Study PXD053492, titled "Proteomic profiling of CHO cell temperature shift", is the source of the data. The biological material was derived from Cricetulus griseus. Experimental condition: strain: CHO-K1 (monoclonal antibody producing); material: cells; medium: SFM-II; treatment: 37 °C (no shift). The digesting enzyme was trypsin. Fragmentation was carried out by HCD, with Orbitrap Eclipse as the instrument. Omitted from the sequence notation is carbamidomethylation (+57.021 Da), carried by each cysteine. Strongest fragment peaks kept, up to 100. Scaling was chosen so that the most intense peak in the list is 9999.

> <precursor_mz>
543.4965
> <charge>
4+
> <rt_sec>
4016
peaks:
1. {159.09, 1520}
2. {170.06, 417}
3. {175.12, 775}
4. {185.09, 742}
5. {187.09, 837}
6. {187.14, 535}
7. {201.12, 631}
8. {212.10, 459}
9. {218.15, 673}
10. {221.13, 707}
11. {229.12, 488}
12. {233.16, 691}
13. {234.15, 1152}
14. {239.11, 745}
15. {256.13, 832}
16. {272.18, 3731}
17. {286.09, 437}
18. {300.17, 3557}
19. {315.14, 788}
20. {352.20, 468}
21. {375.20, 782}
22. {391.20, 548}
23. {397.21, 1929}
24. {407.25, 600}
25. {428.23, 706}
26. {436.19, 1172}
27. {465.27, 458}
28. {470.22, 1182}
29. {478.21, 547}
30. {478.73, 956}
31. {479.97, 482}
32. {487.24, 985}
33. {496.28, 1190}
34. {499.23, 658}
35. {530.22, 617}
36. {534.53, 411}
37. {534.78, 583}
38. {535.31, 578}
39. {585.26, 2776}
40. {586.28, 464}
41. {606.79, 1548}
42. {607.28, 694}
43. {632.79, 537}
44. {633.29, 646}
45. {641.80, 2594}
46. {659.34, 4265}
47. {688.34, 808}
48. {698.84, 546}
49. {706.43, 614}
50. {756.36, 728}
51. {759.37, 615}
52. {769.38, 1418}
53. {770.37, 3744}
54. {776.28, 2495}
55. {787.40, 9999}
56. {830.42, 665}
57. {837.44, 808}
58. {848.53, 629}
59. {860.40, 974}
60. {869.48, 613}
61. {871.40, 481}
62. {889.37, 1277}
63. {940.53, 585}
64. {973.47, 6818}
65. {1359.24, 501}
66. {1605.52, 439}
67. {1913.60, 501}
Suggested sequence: ERDEMDLLGDHEENLAER
Certainty: probable, 90%
Modifications: none
Error: -1.3 ppm
Matched intensity: 18%
Precursor neutral mass: 2169.957 Da
Order not shown by the fragments: E1-E4, M5-D6, G9-D10, E12-L15, A16-E17
Ion assignments: y1+ = 175.12, y3+ = 375.20, b7-H2O++ = 436.19, y8++ = 499.23, b4+ = 530.22, y10++ = 585.26, y11-H2O++ = 632.79, y11-NH3++ = 633.29, y11++ = 641.80, b6+ = 776.28, y7+ = 860.40, b7+ = 889.37
Probably mixed in: IWQYVYSK/2 at m/z 543.78, with y2+ = 234.15, b2+ = 300.17, y3+ = 397.21, b3+ = 428.23, y4+ = 496.28, y5+ = 659.34, y6+ = 787.40, y7+ = 973.47